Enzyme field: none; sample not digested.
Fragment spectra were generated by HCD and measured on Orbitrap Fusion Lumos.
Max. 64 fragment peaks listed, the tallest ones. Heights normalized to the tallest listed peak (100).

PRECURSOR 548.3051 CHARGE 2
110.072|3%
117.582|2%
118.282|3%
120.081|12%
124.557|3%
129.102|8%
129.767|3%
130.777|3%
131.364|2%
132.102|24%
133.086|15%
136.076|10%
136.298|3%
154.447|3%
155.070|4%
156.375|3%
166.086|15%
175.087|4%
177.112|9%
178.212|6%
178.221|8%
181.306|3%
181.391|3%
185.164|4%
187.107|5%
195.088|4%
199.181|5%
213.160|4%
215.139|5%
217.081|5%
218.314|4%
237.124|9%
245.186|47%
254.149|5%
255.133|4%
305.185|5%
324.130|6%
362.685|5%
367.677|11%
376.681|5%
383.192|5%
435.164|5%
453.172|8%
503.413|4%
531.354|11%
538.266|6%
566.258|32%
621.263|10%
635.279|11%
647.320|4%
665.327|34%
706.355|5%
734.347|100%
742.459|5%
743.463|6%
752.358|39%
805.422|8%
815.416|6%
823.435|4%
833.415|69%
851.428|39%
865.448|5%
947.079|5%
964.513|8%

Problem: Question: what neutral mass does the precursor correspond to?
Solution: It comes to 1094.596 Da, via (m/z − 1.00728) × 2.

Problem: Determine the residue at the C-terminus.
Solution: Leucine or isoleucine [L/I].

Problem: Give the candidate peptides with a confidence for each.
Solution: GHEELVSVLI [very strong]

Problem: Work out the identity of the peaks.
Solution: 110.072 is immonium H | 132.102 is y1 | 185.164 is internal LV-CO | 187.107 is internal VS | 195.088 is b2 | 213.160 is internal LV | 245.186 is y2 | 324.130 is b3 | 367.677 is b7-H2O++ | 376.681 is b7++ | 435.164 is b4-H2O | 453.172 is b4 | 538.266 is a5 | 566.258 is b5 | 647.320 is b6-H2O | 665.327 is b6 | 734.347 is b7-H2O | 752.358 is b7 | 823.435 is a8 | 833.415 is b8-H2O | 851.428 is b8 | 964.513 is b9

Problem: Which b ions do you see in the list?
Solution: b2, b3, b4, b5, b6, b7, b8 and b9.